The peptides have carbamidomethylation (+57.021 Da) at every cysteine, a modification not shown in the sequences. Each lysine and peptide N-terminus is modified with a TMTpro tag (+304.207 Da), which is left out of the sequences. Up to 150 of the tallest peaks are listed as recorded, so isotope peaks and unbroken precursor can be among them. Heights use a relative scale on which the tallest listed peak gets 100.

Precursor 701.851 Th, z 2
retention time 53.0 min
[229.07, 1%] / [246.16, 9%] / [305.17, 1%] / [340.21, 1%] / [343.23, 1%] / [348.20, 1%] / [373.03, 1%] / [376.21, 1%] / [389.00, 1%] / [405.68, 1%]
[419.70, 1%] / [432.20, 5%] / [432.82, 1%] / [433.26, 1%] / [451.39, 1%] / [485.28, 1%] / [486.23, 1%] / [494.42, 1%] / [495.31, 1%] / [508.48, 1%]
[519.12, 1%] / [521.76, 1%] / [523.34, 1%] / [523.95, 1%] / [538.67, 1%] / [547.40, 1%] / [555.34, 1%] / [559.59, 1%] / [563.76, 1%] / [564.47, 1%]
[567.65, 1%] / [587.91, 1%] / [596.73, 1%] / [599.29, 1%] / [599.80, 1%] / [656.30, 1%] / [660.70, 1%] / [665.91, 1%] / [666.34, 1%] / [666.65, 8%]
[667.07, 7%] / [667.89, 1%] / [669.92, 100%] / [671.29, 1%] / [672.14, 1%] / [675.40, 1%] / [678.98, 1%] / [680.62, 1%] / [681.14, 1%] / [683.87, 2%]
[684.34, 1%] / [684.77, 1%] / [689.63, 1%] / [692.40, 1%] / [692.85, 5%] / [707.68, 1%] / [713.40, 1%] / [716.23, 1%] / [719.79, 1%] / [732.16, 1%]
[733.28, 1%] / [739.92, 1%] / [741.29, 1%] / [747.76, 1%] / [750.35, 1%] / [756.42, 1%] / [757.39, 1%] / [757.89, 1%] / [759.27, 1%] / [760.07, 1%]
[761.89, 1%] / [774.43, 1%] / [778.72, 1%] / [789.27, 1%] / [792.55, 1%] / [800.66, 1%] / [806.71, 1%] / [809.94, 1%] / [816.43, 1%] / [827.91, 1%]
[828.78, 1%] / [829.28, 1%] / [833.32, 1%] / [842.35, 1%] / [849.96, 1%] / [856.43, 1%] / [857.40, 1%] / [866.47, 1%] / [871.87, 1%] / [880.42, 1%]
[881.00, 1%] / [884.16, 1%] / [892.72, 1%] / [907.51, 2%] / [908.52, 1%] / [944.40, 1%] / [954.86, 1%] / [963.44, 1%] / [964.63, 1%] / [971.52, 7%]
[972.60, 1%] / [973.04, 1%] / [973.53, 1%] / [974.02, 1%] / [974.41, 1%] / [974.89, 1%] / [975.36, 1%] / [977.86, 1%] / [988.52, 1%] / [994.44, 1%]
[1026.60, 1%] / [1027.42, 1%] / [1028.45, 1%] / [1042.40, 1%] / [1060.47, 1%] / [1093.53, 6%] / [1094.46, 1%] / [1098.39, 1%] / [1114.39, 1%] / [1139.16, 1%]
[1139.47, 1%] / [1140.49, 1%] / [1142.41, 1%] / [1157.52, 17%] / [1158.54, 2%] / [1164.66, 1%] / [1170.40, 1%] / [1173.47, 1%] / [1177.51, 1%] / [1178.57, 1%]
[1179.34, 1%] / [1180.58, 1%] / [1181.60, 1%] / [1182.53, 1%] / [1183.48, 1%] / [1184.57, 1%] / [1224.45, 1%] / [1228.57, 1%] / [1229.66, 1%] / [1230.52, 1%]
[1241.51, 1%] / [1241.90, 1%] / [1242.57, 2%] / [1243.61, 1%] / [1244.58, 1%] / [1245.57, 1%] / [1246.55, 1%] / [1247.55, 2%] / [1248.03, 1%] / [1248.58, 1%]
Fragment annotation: y2 +AR = 246.16, y4 +AD = 432.20, b6 = 971.52, b8 +AD = 1157.52, p-H2O++ = 692.85, b6 isotope = 972.60, b8 isotope = 1158.54
Ranked matches: {"AFM(ox)SVDADAR": "fairly confident"}
Elemental formula: C53[13C]7H96N14[15N]2O20S; Cleavages seen: 2 of 9; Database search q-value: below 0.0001; Protein: UPF0182 protein KY5_5326 (KY5_5326, A0A291QFT9); Location: 768-777; Order not fixed by the main ion series: A1-D6, A7-D8, A9-R10

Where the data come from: In terms of species, the sample is from Streptomyces formicae. Recorded for this sample: material: whole-cell biomass; medium: SFM agar; time: 5 days growth. Proteins were subjected to digestion with trypsin. Mass spectrometer Orbitrap Eclipse, fragmentation CID. Fragments were measured at unit resolution, so match them within 0.5 m/z.